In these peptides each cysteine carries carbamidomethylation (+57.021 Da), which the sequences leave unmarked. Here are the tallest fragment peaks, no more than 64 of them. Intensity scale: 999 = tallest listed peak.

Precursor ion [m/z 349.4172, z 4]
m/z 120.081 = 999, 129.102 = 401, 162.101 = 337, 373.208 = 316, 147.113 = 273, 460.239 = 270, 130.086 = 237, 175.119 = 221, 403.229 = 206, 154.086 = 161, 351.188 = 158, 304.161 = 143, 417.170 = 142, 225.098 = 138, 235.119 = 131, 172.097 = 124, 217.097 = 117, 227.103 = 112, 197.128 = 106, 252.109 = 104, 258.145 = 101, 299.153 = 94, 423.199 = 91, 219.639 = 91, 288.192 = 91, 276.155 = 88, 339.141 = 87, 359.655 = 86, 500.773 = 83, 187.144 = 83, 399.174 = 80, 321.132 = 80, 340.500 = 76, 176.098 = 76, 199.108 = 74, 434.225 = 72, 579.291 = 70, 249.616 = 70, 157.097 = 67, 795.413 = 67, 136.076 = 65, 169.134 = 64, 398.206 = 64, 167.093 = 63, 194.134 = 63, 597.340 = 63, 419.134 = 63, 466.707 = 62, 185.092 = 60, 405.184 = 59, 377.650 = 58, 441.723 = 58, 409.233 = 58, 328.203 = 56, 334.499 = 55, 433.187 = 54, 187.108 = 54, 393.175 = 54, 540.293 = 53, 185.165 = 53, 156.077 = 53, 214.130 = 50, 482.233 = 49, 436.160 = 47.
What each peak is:
120.081 → Imm-F
129.102 → y1-H2O+
130.086 → y1-NH3+
147.113 → y1+
187.108 → y3++
252.109 → int GGH
258.145 → y2-H2O+
276.155 → y2+
299.153 → y5++
339.141 → int GGHS
340.500 → y9+++
373.208 → y3+
398.206 → y7++
423.199 → int HSPT
441.723 → y8++
460.239 → y4+
579.291 → y5-H2O+
Best candidate: FNGGHSPTHSPEK
ID confidence: 0.99
Close rivals: nothing close
Modified residues: none
Molecular formula: C60H87N19O20
Precursor error: +1.6 ppm
Bonds covered: 8 of 12
Protein: CD2-associated protein (CD2AP, Q9Y5K6)
Location: 505-517

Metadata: The sample derives from Homo sapiens. Sample details: clinical group: histologically normal; time: fetal; material: gut; extract: basic reversed-phase peptide fractionation; method: basic reversed-phase fractionation, LTQ Orbitrap Elite; fraction: 22. The protease here was trypsin. The fragmentation method was HCD.